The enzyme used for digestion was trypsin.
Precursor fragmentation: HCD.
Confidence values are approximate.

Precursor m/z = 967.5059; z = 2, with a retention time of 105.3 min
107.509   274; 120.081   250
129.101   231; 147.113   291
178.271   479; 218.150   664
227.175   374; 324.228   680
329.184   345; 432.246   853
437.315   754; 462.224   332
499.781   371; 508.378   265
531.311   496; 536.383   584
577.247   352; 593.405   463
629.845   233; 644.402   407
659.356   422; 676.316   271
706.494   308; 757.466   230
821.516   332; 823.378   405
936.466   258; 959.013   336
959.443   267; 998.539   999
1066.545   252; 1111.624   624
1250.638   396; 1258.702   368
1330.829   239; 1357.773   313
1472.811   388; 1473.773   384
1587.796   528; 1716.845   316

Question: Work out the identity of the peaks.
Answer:
y1 147.113
y2 218.150
y4 462.224
y5 577.247
y6 676.316
y7 823.378
y8 936.466
b5 659.356
b8 998.539
b8^2 499.781
b9 1111.624
b10 1258.702
b10^2 629.845
b11 1357.773
b12 1472.811
b13 1587.796
b14 1716.845
y1-H2O 129.101
y3-H2O 329.184
F immonium 120.081

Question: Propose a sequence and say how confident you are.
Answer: RFLQNPLEIFVDDEAK, probability 99%

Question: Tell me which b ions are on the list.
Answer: b5, b8, b9, b10, b11, b12, b13 and b14.